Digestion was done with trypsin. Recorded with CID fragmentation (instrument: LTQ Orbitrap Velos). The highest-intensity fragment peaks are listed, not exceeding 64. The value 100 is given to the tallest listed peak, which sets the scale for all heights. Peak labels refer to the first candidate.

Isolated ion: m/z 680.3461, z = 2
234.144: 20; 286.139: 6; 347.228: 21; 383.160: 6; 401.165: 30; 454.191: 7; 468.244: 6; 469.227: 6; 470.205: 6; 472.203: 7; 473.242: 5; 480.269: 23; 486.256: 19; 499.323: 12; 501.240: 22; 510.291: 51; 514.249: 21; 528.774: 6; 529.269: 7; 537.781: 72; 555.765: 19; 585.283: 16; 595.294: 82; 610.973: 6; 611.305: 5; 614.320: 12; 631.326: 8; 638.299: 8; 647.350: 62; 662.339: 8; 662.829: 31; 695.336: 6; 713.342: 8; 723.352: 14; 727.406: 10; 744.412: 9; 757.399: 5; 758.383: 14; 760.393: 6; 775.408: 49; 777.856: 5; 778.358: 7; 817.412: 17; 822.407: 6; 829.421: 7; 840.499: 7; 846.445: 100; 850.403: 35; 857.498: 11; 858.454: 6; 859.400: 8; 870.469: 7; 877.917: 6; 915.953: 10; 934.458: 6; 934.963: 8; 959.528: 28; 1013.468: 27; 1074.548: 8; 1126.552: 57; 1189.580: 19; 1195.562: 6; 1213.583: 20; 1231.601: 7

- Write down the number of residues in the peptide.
  12 residues in total.

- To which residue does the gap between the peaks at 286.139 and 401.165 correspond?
  Here the gap is 115.026, a match for aspartate (D) with its residue mass of 115.027.

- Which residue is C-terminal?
  K (lysine).

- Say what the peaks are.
  y2: 234.144
b3: 286.139
y3: 347.228
b4: 401.165
y8^2: 480.269
a5: 486.256
y4: 510.291
b5: 514.249
y9-18^2: 528.774
y9-17^2: 529.269
y9^2: 537.781
b6: 585.283
y10^2: 595.294
y5: 647.350
b7-18: 695.336
b7: 713.342
y6-18: 757.399
y6-17: 758.383
y6: 775.408
a8: 822.407
y7-17: 829.421
y7: 846.445
b8: 850.403
y8: 959.528
b9: 1013.468
y9: 1074.548
b10: 1126.552
y10: 1189.580
b11-18: 1195.562
b11: 1213.583

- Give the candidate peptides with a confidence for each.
  * GIDDLAQHYLSK - 0.99

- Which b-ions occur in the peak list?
  b3, b4, b5, b6, b7, b8, b9, b10 and b11.